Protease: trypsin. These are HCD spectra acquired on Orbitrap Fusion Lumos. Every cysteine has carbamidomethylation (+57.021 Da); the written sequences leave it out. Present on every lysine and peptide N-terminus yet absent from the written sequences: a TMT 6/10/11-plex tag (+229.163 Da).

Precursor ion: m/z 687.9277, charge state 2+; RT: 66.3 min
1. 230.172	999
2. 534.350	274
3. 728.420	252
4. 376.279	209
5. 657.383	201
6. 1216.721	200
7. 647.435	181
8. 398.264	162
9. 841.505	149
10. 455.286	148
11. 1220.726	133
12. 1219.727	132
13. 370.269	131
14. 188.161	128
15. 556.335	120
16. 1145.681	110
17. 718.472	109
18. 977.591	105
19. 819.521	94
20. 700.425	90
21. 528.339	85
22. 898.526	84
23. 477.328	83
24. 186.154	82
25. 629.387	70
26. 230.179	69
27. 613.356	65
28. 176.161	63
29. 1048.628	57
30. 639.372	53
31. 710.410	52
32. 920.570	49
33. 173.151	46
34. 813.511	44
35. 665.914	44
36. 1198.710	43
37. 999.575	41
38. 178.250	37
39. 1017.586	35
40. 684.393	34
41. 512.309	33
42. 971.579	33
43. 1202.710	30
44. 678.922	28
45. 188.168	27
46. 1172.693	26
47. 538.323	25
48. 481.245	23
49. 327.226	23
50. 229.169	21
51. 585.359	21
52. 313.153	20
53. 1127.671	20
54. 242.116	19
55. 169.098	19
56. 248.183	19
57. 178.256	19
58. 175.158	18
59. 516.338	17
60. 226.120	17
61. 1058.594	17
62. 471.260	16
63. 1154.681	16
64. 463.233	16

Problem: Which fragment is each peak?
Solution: [(376.279, "y1"), (477.328, "y2"), (534.350, "y3"), (647.435, "y4"), (718.472, "y5"), (819.521, "y6"), (920.570, "y7"), (977.591, "y8"), (1048.628, "y9"), (327.226, "b1"), (398.264, "b2"), (455.286, "b3"), (556.335, "b4"), (657.383, "b5"), (728.420, "b6"), (841.505, "b7"), (898.526, "b8"), (999.575, "b9"), (516.338, "y3-H2O"), (538.323, "b4-H2O"), (639.372, "b5-H2O"), (710.410, "b6-H2O"), (370.269, "a2"), (528.339, "a4"), (629.387, "a5"), (700.425, "a6"), (813.511, "a7"), (971.579, "a9"), (678.922, "precursor-H2O^2"), (230.172, "cleaved tag")]

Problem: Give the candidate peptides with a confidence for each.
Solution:
1) PAGTTALGTK | 0.99

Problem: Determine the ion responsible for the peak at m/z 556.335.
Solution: The ion observed at m/z 556.335 is b4. It represents the first 4 residues (PAGT), charge 1+.

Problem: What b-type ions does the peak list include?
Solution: b1, b2, b3, b4, b5, b6, b7, b8 and b9.

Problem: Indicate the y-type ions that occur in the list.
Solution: y1, y2, y3, y4, y5, y6, y7, y8 and y9.

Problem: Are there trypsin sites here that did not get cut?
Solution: No.